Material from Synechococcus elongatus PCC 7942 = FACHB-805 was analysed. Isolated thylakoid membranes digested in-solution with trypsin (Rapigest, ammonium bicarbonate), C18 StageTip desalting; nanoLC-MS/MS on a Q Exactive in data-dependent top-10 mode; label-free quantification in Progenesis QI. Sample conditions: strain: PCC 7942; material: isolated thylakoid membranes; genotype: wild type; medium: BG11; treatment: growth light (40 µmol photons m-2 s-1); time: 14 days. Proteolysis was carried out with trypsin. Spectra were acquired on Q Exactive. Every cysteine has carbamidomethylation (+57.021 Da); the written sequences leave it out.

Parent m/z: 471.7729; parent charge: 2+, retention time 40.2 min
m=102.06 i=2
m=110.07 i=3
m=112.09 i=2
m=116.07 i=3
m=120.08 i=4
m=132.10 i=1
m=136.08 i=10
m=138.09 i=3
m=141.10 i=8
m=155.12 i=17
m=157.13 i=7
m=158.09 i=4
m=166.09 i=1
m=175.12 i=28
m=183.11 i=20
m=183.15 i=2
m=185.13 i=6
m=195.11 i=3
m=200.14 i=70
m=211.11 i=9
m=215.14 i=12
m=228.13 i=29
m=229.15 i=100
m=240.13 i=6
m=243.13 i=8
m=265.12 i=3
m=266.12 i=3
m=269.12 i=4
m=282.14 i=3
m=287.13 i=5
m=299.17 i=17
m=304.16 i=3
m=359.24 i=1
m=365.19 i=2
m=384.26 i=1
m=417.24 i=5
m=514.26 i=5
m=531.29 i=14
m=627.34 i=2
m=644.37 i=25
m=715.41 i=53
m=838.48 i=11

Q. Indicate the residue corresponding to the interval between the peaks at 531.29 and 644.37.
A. gap=113.08; residue=leucine or isoleucine (L/I); residue mass=113.08

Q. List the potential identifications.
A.
1. NLALNIER, probability 0.99

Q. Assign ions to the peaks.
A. immonium E = 102.06, immonium R-NH3 = 112.09, LA-CO internal = 157.13, y1-NH3 = 158.09, y1 = 175.12, LA internal = 185.13, a2 = 200.14, b2-NH3 = 211.11, IE-CO internal = 215.14, b2 = 228.13, IE internal = 243.13, b3-NH3 = 282.14, y2-NH3 = 287.13, b3 = 299.17, y2 = 304.16, y3 = 417.24, y4-NH3 = 514.26, y4 = 531.29, y5-NH3 = 627.34, y5 = 644.37, y6 = 715.41